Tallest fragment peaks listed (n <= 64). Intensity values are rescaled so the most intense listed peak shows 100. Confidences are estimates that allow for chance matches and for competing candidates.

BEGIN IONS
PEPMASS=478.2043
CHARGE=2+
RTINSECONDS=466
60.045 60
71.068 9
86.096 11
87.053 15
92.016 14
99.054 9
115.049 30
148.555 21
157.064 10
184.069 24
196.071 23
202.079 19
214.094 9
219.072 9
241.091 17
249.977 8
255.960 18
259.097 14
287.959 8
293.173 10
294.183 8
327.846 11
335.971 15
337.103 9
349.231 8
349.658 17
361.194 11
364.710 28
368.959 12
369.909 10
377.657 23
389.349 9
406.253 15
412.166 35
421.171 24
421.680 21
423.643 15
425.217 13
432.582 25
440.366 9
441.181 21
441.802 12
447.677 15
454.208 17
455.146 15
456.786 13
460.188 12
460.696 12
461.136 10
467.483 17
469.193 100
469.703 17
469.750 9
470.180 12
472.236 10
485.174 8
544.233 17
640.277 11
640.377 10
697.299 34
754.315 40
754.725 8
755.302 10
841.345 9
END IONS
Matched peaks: 60.045: immonium S, 87.053: a2, 115.049: b2, 184.069: b3-H2O, 202.079: b3, 241.091: b4-H2O, 259.097: b4, 294.183: y2, 377.657: y7²⁺, 412.166: y8-H2O²⁺, 421.171: y8²⁺, 441.181: y9-NH3²⁺, 454.208: y3, 469.193: precursor-H2O²⁺, 640.277: y5, 697.299: y6, 754.315: y7, 841.345: y8
Peptide candidates:
  GGSGGGEC(cam)FK (very likely)
Calculated monoisotopic mass: 954.3865 Da
Precursor mass error: +7.9 ppm
Cleavages seen: 6 of 9
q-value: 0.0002
Protein: Glycine-rich RNA-binding protein (L484_020646, W9SH74)
Position in protein: 112-121
Observed mass: 954.394 Da
Stretches of unproven order: G6-E7, F9-K10

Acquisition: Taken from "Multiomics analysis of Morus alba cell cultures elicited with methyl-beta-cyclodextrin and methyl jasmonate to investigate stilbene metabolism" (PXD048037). The analysed material came from Morus alba. Recorded for this sample: material: suspension culture cells; extract: total protein, phenol extraction, tryptic digest. The protease here was trypsin. Acquisition details: instrument 6550 iFunnel Q-TOF LC/MS, fragmentation CID.